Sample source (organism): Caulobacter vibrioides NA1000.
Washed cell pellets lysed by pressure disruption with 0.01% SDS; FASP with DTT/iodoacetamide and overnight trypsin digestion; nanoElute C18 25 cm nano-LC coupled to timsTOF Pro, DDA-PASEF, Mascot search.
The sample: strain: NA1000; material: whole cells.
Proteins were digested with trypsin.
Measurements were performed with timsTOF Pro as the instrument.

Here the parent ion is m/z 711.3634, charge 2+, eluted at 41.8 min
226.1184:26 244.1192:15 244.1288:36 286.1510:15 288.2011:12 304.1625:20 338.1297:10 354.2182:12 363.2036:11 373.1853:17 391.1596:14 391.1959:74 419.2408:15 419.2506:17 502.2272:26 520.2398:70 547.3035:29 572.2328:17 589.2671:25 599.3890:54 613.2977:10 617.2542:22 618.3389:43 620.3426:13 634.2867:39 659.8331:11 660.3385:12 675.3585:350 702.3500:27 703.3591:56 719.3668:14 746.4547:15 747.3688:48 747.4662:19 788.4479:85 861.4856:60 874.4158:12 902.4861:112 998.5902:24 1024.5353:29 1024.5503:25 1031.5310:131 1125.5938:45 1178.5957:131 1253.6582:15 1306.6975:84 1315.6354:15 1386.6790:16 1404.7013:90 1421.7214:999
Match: DKFENLGAQMIR (prob. 99%)
Elemental formula: C61H100N18O19S | Mass error: -0.7 ppm | From protein: Chaperonin GroEL (groEL, B8H163) | Protein's organism: Caulobacter vibrioides | Observed mass: 1420.712 Da
Fragment assignments:
1421.7214: prec
675.3585: y6
1031.5310: y9
1178.5957: y10
902.4861: y8
788.4479: y7
1306.6975: y11
391.1959: b3
520.2398: b4
747.3688: b6
618.3389: y5
634.2867: b5
244.1288: b2
547.3035: y4
702.3500: prec-H2O 2+
226.1184: b2-H2O
502.2272: b4-H2O
617.2542: b5-NH3
373.1853: b3-H2O
419.2408: y3
391.1596: FEN internal
719.3668: a6
288.2011: y2
363.2036: a3